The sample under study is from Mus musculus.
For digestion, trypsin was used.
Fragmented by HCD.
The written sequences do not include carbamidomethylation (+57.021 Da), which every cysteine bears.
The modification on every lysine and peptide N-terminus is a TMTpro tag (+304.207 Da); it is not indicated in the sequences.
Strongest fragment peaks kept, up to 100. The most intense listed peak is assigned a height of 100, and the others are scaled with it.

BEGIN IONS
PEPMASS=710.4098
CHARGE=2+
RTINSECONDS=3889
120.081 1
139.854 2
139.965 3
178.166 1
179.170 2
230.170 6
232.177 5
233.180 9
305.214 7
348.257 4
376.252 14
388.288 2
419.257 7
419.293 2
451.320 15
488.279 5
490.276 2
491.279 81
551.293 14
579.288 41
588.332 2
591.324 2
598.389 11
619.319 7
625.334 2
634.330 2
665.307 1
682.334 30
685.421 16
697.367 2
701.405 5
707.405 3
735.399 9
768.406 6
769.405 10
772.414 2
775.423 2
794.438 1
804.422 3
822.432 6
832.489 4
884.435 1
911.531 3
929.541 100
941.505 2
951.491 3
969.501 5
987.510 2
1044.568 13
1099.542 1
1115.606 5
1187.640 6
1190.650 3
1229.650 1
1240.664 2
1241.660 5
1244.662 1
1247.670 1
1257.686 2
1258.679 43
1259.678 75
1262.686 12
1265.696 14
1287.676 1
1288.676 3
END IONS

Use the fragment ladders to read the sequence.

The precursor at m/z 710.4098 with charge 2+ has a neutral mass of 1418.805 Da.

y ions: C-terminus first, starting mass water plus a proton (19.018):
y1 451.320: +432.302 = K(+304.21)
y2 598.389: +147.069 = F
y3 685.421: +87.032 = S
y4 832.489: +147.068 = F
y5 929.541: +97.052 = P
y6 1044.568: +115.027 = D
Taking the last y ion from MH+ leaves 375.24 = A with the terminal +304.21

In the b series, reading runs from the N-terminus and begins at a proton (1.007):
b1 376.252: +375.245 = A with the terminal +304.21
b2 491.279: +115.027 = D
b3 588.332: +97.053 = P
b4 735.399: +147.067 = F
b5 822.432: +87.033 = S
b6 969.501: +147.069 = F
The last b ion falls 432.30 short of MH+ minus water, which corresponds to K(+304.21)

The matched sequence, ADPFSFK, has a theoretical mass of 1418.805 Da.

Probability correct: 0.99
Peak assignments: [(120.08, "F immonium"), (305.21, "whole tag"), (348.26, "a1"), (376.25, "b1"), (451.32, "y1"), (491.28, "b2"), (588.33, "b3"), (598.39, "y2"), (685.42, "y3"), (701.41, "prec-H2O²⁺"), (707.41, "a4"), (735.40, "b4"), (794.44, "a5"), (804.42, "b5-H2O"), (822.43, "b5"), (832.49, "y4"), (911.53, "y5-H2O"), (929.54, "y5"), (941.51, "a6"), (951.49, "b6-H2O"), (969.50, "b6"), (1044.57, "y6")]